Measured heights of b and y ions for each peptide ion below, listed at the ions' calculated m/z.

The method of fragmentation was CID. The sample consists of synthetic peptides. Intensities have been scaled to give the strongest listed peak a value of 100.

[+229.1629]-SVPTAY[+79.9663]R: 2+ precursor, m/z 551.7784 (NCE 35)
(687.286 | 100) "y5"
(416.271 | 80) "b2"
(513.323 | 41) "b3"
(317.202 | 39) "b1"
(685.408 | 29) "b5"
(928.438 | 24) "b6"
(786.355 | 23) "y6"
(175.119 | 21) "y1"
(489.186 | 15) "y3"
(614.371 | 15) "b4"
(418.149 | 7) "y2"
(590.233 | 7) "y4"
(344.147 | 3) "y5²⁺"
(393.681 | 2) "y6²⁺"

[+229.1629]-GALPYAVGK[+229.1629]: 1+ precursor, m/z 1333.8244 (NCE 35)
(863.519 | 100) "y6"
(802.466 | 48) "b6"
(901.534 | 48) "b7"
(731.429 | 21) "b5"
(471.313 | 18) "b3"
(976.603 | 18) "y7"
(958.556 | 15) "b8"
(433.297 | 12) "y2"
(603.403 | 10) "y4"
(1047.640 | 10) "y8"
(532.366 | 8) "y3"
(568.366 | 3) "b4"
(766.466 | 2) "y5"
(376.276 | 1) "y1"

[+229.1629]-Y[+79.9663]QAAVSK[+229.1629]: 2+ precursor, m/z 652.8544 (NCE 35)
(463.308 | 100) "y2"
(376.276 | 76) "y1"
(842.401 | 72) "b5"
(473.200 | 58) "b1"
(743.333 | 53) "b4"
(633.413 | 45) "y4"
(562.376 | 42) "y3"
(832.509 | 42) "y6"
(601.258 | 37) "b2"
(704.450 | 33) "y5"
(672.296 | 32) "b3"
(929.433 | 17) "b6"
(416.758 | 7) "y6²⁺"
(317.210 | 4) "y4²⁺"

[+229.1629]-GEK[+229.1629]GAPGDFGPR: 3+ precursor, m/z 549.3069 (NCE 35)
(585.830 | 100) "b8²⁺"
(476.262 | 64) "y4"
(745.363 | 20) "y7"
(451.279 | 10) "b5²⁺"
(528.316 | 6) "b7²⁺"
(687.875 | 6) "b10²⁺"
(437.214 | 5) "y9²⁺"
(416.234 | 4) "b2"
(615.843 | 3) "y10²⁺"
(659.364 | 3) "b9²⁺"
(736.401 | 3) "b11²⁺"
(387.250 | 1) "b3²⁺"

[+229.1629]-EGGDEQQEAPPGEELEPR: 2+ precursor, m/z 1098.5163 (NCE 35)
(1023.511 | 100) "y9"
(1173.522 | 84) "b9"
(588.283 | 39) "b4"
(1102.485 | 23) "b8"
(1608.750 | 22) "y14"
(926.458 | 21) "y8"
(973.442 | 17) "b7"
(1924.861 | 16) "b16"
(717.325 | 13) "b5"
(845.384 | 13) "b6"
(643.341 | 9) "y5"
(829.405 | 9) "y7"
(1223.590 | 8) "y11"
(1479.707 | 6) "y13"
(1837.820 | 6) "y17"
(359.213 | 5) "b1"
(514.298 | 5) "y4"
(1553.692 | 5) "b13"
(862.392 | 4) "y15²⁺"
(1270.575 | 4) "b10"
(1351.649 | 4) "y12"
(1682.734 | 3) "b14"
(772.384 | 2) "y6"
(1424.649 | 2) "b12"
(1795.818 | 2) "b15"
(473.256 | 1) "b3"
(1723.777 | 1) "y15"

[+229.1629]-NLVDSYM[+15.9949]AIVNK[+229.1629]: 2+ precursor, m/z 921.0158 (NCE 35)
(671.393 | 100) "b4"
(1170.639 | 60) "y8"
(589.387 | 40) "y3"
(490.319 | 30) "y2"
(376.276 | 20) "y1"
(457.297 | 20) "b2"
(556.366 | 20) "b3"
(1252.645 | 20) "b9"
(1285.666 | 20) "y9"
(1351.713 | 20) "b10"
(344.213 | 10) "b1"
(702.471 | 10) "y4"
(758.425 | 10) "b5"
(773.508 | 10) "y5"
(1068.523 | 10) "b7"
(1384.734 | 10) "y10"
(1465.756 | 10) "b11"

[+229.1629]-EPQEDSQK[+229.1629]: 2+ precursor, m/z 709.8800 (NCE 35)
(1060.547 | 100) "y7"
(591.366 | 82) "y3"
(828.394 | 61) "b5"
(359.213 | 55) "b1"
(530.777 | 19) "y7²⁺"
(376.276 | 12) "y1"
(835.436 | 12) "y5"
(504.334 | 6) "y2"
(584.324 | 6) "b3"
(1043.484 | 5) "b7"
(915.426 | 3) "b6"
(456.266 | 2) "b2"
(713.367 | 2) "b4"
(963.494 | 2) "y6"

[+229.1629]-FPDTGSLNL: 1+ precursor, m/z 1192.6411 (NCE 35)
(1061.547 | 100) "b8"
(816.410 | 99) "y8"
(589.318 | 96) "b3"
(947.504 | 49) "b7"
(834.419 | 36) "b6"
(377.239 | 23) "b1"
(690.366 | 17) "b4"
(747.387 | 15) "b5"
(604.330 | 6) "y6"
(474.291 | 5) "b2"
(719.357 | 2) "y7"

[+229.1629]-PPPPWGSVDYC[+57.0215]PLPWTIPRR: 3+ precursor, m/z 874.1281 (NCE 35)
(729.887 | 100) "y11²⁺"
(1162.609 | 40) "b9"
(1147.581 | 29) "y19²⁺"
(1223.633 | 16) "b19²⁺"
(908.962 | 11) "y15²⁺"
(836.935 | 10) "y13²⁺"
(1099.054 | 10) "y18²⁺"
(925.537 | 9) "y7"
(568.340 | 8) "y9²⁺"
(804.461 | 8) "b5"
(463.272 | 7) "y7²⁺"
(787.401 | 5) "y12²⁺"
(828.484 | 5) "y6"
(861.482 | 5) "b6"
(1050.528 | 5) "y17²⁺"
(1135.673 | 5) "y9"
(1458.767 | 5) "y11"
(948.514 | 4) "b7"
(1047.583 | 4) "b8"
(1485.703 | 4) "b11"
(428.273 | 3) "y3"
(642.405 | 3) "y5"
(648.356 | 3) "y10²⁺"
(1002.001 | 2) "y16²⁺"
(1038.621 | 2) "y8"
(1325.673 | 2) "b10"
(1695.840 | 2) "b13"
(519.814 | 1) "y8²⁺"
(618.381 | 1) "b4"
(1295.704 | 1) "y10"
(1573.794 | 1) "y12"